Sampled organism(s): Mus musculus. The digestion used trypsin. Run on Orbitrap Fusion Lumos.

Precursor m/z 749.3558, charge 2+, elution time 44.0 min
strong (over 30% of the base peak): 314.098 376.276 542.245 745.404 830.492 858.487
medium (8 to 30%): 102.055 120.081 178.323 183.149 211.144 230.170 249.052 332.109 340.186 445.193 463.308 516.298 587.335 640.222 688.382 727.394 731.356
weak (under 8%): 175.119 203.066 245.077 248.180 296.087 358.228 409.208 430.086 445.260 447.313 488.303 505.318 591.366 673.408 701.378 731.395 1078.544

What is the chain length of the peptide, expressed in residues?
It contains 13 residues.

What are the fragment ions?
102.06: imm E
183.15: int(IP-CO)
203.07: y2-H3PO4
211.14: int(IP)
230.17: tag ion
332.11: y3-H3PO4
340.19: int(PLE)
358.23: b2
430.09: y3
445.19: y4-H3PO4
445.26: b3
488.30: a4
516.30: b4
542.25: y5-H3PO4
587.34: b5
640.22: y5
688.38: b6
727.39: b7-H2O
745.40: b7
830.49: a8
858.49: b8

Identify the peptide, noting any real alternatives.
* [+229.1629]-GASAATGIPLES[+79.9663]D (99%)

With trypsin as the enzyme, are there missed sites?
None.

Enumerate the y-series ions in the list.
y3 and y5.

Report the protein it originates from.
Ubiquitin carboxyl-terminal hydrolase 15 (Usp15, Q8R5H1), residues 950 to 962.

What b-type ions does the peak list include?
b2, b3, b4, b5, b6, b7 and b8.